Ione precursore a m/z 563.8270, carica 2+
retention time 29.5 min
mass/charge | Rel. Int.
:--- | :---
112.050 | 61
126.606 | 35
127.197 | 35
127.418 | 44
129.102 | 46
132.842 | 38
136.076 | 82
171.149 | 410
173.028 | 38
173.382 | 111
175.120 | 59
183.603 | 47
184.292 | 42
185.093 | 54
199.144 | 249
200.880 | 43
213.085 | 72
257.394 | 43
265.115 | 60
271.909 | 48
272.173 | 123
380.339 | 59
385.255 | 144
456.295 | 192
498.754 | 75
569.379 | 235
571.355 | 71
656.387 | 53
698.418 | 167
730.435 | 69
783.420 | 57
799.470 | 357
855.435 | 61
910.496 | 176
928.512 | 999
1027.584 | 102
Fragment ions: 171.15 -> a2; 175.12 -> y1; 199.14 -> b2; 272.17 -> y2; 385.26 -> y3; 456.30 -> y4; 569.38 -> y5; 698.42 -> y6; 799.47 -> y7; 910.50 -> y8-H2O; 928.51 -> y8; 1027.58 -> y9
Candidate: VVETELALPR (99%)
Molecular formula: C50H87N13O16
Theoretical neutral mass: 1125.6394 Da
Error: +0.1 ppm
Bonds covered: 9 of 9
From protein: Caffeine dehydrogenase subunit alpha (cdhA, A0A0D8FVF0)
Organism: Ferrimicrobium acidiphilum
Observed mass: 1125.639 Da

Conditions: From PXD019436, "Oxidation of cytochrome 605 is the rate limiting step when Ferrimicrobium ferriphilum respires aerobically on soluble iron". Organism(s): Ferrimicrobium acidiphilum DSM 19497. The sample: strain: DSM 19497; material: cells. Digestion was done with trypsin. The fragmentation method was HCD, and the measurements were made on Orbitrap Fusion.